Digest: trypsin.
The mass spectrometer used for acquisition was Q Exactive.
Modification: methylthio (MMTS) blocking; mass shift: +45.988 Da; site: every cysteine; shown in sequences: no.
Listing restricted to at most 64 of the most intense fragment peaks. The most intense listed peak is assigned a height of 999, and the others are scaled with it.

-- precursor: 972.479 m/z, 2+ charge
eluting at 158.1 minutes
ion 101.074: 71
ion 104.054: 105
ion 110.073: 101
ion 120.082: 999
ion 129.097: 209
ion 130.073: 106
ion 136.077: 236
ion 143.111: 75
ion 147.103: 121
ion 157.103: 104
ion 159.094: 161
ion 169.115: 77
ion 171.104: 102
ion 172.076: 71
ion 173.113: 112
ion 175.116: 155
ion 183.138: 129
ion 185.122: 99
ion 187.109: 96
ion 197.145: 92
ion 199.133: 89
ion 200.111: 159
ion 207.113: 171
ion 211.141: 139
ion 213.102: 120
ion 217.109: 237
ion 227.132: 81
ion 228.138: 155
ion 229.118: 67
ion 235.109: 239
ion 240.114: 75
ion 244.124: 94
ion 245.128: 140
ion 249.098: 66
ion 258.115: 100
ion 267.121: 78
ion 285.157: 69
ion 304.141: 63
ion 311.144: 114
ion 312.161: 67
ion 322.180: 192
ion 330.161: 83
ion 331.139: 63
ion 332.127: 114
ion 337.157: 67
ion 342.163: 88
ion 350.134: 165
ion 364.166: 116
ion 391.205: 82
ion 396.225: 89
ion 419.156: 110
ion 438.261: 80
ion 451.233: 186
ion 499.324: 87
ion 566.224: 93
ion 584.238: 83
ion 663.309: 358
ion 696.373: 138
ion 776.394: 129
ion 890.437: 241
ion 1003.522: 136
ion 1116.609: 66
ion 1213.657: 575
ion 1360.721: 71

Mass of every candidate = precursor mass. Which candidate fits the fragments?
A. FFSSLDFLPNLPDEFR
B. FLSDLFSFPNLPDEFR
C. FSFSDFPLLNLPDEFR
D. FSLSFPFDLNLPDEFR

C, sequence FSFSDFPLLNLPDEFR.

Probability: 99%
Peaks accounted for: 120.08 imm F, 175.12 y(1), 207.11 a(2), 235.11 b(2), 245.13 int. FP, 332.13 int. FSD-H2O, 350.13 int. FSD, 364.17 b(3)-H2O, 451.23 y(3), 566.22 b(5)-H2O, 584.24 b(5), 663.31 y(5), 776.39 y(6), 890.44 y(7), 1003.52 y(8), 1116.61 y(9), 1213.66 y(10), 1360.72 y(11)